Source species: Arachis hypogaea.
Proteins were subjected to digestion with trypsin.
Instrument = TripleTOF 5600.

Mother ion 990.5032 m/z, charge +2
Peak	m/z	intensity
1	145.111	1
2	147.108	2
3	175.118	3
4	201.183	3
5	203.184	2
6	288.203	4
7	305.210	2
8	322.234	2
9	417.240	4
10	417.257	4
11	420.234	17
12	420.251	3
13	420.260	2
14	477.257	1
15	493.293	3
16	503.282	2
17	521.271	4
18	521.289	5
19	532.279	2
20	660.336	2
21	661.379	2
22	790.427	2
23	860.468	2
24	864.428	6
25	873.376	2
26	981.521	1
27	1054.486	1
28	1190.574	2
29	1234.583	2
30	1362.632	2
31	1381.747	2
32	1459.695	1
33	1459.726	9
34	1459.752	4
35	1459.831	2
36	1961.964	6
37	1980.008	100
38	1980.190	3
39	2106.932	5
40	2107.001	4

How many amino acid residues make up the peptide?
It contains 15 residues.

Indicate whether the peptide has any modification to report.
Yes, this peptide carries an iTRAQ 8-plex tag on the N-terminus.

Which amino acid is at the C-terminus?
R, arginine.

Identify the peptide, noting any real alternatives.
[iTRAQ8plex]-DTPATGSWSIQDELR
Assignment confidence: 99%

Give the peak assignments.
1980.008: prec
420.234: b1
1459.726: y13
521.289: b2
417.240: y3
288.203: y2
175.118: y1
493.293: a2
1190.574: y10
503.282: b2-18
790.427: b5
532.279: y4
660.336: y5

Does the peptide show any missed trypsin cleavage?
There are none.